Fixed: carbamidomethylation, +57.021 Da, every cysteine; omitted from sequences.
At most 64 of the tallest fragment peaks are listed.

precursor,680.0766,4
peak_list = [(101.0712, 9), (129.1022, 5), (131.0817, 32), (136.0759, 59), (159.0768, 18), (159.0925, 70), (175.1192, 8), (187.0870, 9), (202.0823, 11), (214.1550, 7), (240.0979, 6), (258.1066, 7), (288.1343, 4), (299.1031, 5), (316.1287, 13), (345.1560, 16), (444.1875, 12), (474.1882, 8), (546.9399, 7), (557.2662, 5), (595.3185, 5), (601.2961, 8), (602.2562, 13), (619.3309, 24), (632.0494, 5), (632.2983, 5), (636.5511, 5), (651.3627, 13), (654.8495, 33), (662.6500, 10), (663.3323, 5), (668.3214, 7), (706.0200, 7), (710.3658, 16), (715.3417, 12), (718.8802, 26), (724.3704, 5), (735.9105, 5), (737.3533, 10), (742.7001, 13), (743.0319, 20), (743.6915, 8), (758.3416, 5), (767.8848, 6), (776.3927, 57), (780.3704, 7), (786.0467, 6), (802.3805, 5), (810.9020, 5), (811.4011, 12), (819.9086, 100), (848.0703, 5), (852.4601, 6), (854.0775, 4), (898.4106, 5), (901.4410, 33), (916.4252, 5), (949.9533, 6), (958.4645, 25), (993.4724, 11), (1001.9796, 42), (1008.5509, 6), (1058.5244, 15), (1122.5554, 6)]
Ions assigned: [(175.12, "y_1 +R"), (595.32, "y_4 +KYE"), (724.37, "y_5 +E"), (852.46, "y_6 +K"), (1008.55, "y_8 +GV"), (619.33, "y_10^2 +TQ"), (654.85, "y_11^2 +A"), (718.88, "y_12^2 +Q"), (776.39, "y_13^2 +D"), (819.91, "y_14^2 +S"), (546.94, "y_14^3"), (901.44, "y_15^2 +Y"), (601.30, "y_15^3"), (958.46, "y_16^2 +N"), (1001.98, "y_17^2 +S"), (668.32, "y_17^3"), (1058.52, "y_18^2 +I"), (706.02, "y_18^3"), (1122.56, "y_19^2 +Q"), (159.08, "b_2 +SA"), (345.16, "b_3 +W"), (602.26, "b_5 +EQ"), (715.34, "b_6 +I"), (802.38, "b_7 +S"), (916.43, "b_8 +N"), (710.37, "y_12-NH3^2"), (767.88, "y_13-NH3^2"), (810.90, "y_14-H2O^2"), (811.40, "y_14-NH3^2"), (949.95, "y_16-NH3^2"), (993.47, "y_17-NH3^2"), (898.41, "b_8-H2O"), (131.08, "a_2"), (202.08, "int(SN)"), (240.10, "int(EQ-H2O)"), (258.11, "int(EQ)"), (288.13, "int(WE-CO)"), (316.13, "int(WE)"), (444.19, "int(WEQ)"), (101.07, "imm Q"), (136.08, "imm Y"), (159.09, "imm W")]
Best hit: SAWEQISNYSDQATQGVKEKYER 0.99
Calculated monoisotopic mass: 2716.2729 Da
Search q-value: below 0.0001
Precursor neutral mass: 2716.277 Da

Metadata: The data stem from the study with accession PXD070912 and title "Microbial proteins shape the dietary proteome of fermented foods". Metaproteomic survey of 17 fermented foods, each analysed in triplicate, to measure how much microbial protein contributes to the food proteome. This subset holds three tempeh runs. Digestion was done with trypsin. Mass spectrometer: Orbitrap Exploris 480. Fragmentation method: HCD.